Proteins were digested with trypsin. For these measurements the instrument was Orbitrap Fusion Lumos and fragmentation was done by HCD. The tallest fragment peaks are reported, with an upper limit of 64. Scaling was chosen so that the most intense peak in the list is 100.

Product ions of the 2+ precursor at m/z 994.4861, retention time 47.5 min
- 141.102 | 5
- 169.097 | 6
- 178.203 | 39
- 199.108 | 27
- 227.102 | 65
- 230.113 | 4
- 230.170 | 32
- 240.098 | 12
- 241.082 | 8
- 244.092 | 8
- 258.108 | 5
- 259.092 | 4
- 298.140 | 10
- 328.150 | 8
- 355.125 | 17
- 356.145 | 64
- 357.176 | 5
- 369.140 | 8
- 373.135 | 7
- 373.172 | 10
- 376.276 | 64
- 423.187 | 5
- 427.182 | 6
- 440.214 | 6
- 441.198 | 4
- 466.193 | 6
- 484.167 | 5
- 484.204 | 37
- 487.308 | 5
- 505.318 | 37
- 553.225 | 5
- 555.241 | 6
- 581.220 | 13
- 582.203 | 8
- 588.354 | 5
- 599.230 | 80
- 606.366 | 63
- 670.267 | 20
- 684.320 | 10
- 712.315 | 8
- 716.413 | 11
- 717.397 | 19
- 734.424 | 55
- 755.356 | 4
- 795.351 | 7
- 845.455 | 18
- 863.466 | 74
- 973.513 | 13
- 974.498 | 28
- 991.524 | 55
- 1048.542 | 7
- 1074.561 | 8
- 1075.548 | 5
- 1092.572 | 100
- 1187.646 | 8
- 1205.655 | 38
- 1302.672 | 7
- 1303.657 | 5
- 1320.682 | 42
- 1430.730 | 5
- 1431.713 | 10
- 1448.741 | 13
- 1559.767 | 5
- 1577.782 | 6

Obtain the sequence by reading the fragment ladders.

Precursor m/z = 994.4861, charge = 2+, neutral mass = 1986.958 Da.

y ladder, starting at 19.018 for water plus a proton, read from the C-terminus:
y1 376.276: +357.258 = K(+229.16)
y2 505.318: +129.042 = E
y3 606.366: +101.048 = T
y4 734.424: +128.058 = Q
y5 863.466: +129.042 = E
y6 991.524: +128.058 = Q
y7 1092.572: +101.048 = T
y8 1205.655: +113.083 = L/I
y9 1320.682: +115.027 = D
y10 1448.741: +128.059 = Q
y11 1577.782: +129.041 = E
MH+ - last y ion: 410.18 = an unresolved gap

These steps get as far as {410.18}EQDLTQEQTEK(+229.16), leaving the gaps open. L is written for L/I.

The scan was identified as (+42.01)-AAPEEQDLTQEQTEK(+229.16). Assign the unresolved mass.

- (+42.01)-AAPE: calculated 410.180, observed 410.18
The whole peptide comes to 1986.958 Da, against 1986.958 measured.

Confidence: very high
Assigned peaks: 141.10 -> internal-AP-28, 169.10 -> internal-AP, 199.11 -> internal-PE-28, 227.10 -> internal-PE, 230.11 -> internal-TQ, 230.17 -> tag ion, 240.10 -> internal-EQ-18, 241.08 -> internal-EE-18, 244.09 -> internal-QD, 258.11 -> internal-EQ, 259.09 -> internal-EE, 298.14 -> internal-APE, 355.13 -> internal-EQD-18, 356.15 -> internal-PEE, 357.18 -> internal-QDL, 373.14 -> internal-EQD, 376.28 -> y1, 427.18 -> internal-APEE, 484.20 -> internal-PEEQ, 487.31 -> y2-18, 505.32 -> y2, 588.35 -> y3-18, 599.23 -> internal-PEEQD, 606.37 -> y3, 712.32 -> internal-PEEQDL, 716.41 -> y4-18, 717.40 -> y4-17, 734.42 -> y4, 845.46 -> y5-18, 863.47 -> y5, 973.51 -> y6-18, 974.50 -> y6-17, 991.52 -> y6, 1074.56 -> y7-18, 1075.55 -> y7-17, 1092.57 -> y7, 1187.65 -> y8-18, 1205.66 -> y8, 1302.67 -> y9-18, 1303.66 -> y9-17, 1320.68 -> y9, 1430.73 -> y10-18, 1431.71 -> y10-17, 1448.74 -> y10, 1559.77 -> y11-18, 1577.78 -> y11